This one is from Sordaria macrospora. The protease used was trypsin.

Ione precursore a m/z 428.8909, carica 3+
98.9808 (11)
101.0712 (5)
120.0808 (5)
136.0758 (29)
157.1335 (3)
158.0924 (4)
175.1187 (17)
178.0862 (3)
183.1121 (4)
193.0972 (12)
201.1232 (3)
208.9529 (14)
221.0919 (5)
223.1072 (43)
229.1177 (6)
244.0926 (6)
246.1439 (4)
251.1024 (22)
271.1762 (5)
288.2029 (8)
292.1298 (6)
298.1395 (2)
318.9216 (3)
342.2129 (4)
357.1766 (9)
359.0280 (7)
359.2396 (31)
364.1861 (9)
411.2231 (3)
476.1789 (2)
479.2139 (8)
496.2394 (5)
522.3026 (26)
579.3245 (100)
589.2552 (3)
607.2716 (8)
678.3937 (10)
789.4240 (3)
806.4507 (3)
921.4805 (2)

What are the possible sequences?
SYLDQVGYALR
Probability correct: 0.99

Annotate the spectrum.
101.0712 [Imm-Q] | 136.0758 [Imm-Y] | 158.0924 [y1-NH3] | 175.1187 [y1] | 193.0972 [internal GY-CO] | 201.1232 [internal LD-CO] | 221.0919 [internal GY] | 223.1072 [a2] | 229.1177 [internal LD] | 244.0926 [internal DQ] | 251.1024 [b2] | 271.1762 [y2-NH3] | 288.2029 [y2] | 292.1298 [internal GYA] | 342.2129 [y3-NH3] | 357.1766 [internal LDQ] | 359.2396 [y3] | 364.1861 [b3] | 479.2139 [b4] | 522.3026 [y4] | 579.3245 [y5] | 589.2552 [b5-H2O] | 607.2716 [b5] | 678.3937 [y6] | 789.4240 [y7-NH3] | 806.4507 [y7] | 921.4805 [y8]

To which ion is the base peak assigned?
Ion: y5. m/z: 579.3245. Corresponds to the last 5 residues (GYALR), charge 1+.

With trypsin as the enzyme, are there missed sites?
No site was missed.

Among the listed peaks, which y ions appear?
y1, y2, y3, y4, y5, y6, y7 and y8.